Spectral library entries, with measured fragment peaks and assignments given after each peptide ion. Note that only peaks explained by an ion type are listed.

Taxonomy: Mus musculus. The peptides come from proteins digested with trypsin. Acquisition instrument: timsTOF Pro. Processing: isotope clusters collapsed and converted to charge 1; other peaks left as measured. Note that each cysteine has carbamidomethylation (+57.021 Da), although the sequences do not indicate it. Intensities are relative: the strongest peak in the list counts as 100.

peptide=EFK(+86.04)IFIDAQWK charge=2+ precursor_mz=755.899
(249.125; 4) <a2>
(277.115; 2) <b2>
(333.191; 4) <y2>
(461.245; 4) <y3>
(463.257; 4) <a3>
(473.240; 54) <b3-H2O>
(491.251; 40) <b3>
(532.287; 3) <y4>
(586.323; 22) <b4-H2O>
(604.336; 27) <b4>
(647.315; 32) <y5>
(733.391; 16) <b5-H2O>
(751.411; 4) <b5>
(760.400; 53) <y6>
(846.483; 4) <b6-H2O>
(864.490; 9) <b6>
(907.467; 100) <y7>
(1020.553; 56) <y8>
(1234.689; 26) <y9>
(1381.751; 6) <y10>
(1510.799; 80) <precursor>
How sure: good

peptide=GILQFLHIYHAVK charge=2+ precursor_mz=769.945
(559.326; 2) <b5>
(617.339; 2) <y5>
(672.408; 1) <b6>
(730.421; 2) <y6>
(809.472; 3) <b7>
(867.489; 4) <y7>
(922.548; 2) <b8>
(923.550; 2) <b8 isotope>
(980.565; 1) <y8>
(1127.627; 1) <y9>
(1222.670; 2) <b10>
(1255.696; 3) <y10>
(1368.778; 3) <y11>
(1392.779; 6) <b12>
(1538.880; 100) <precursor>
How sure: firm